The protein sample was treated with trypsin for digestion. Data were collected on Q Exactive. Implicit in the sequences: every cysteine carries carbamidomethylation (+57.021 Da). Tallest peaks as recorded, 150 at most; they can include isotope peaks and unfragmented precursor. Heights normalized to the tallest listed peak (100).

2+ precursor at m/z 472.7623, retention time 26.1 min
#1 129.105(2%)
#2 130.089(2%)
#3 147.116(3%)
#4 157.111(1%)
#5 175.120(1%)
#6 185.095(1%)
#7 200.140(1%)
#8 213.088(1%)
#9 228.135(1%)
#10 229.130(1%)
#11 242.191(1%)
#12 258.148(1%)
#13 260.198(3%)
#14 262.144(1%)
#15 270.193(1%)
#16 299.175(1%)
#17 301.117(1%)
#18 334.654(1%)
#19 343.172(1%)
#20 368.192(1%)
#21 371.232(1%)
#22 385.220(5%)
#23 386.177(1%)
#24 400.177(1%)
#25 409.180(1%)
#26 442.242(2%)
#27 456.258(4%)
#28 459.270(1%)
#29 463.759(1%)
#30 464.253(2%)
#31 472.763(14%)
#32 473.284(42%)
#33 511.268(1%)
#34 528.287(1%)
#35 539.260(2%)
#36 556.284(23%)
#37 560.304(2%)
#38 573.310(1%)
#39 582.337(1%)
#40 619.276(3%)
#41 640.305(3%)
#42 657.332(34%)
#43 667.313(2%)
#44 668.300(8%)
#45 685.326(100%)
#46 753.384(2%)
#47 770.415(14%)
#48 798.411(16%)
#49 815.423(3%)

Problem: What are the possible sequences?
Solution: {"RLDGNEIK": "99%"}

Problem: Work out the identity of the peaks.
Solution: y1 = 147.12 | y2 = 260.20 | b2 = 270.19 | internal GNE = 301.12 | b6-NH3++ = 334.65 | b3-NH3 = 368.19 | y3-H2O = 371.23 | b3 = 385.22 | b4 = 442.24 | precursor-H2O++ = 463.76 | precursor-NH3++ = 464.25 | precursor++ = 472.76 | a5 = 528.29 | b5-NH3 = 539.26 | b5 = 556.28 | y5 = 560.30 | a6 = 657.33 | b6-H2O = 667.31 | b6-NH3 = 668.30 | b6 = 685.33 | a7 = 770.42 | b7 = 798.41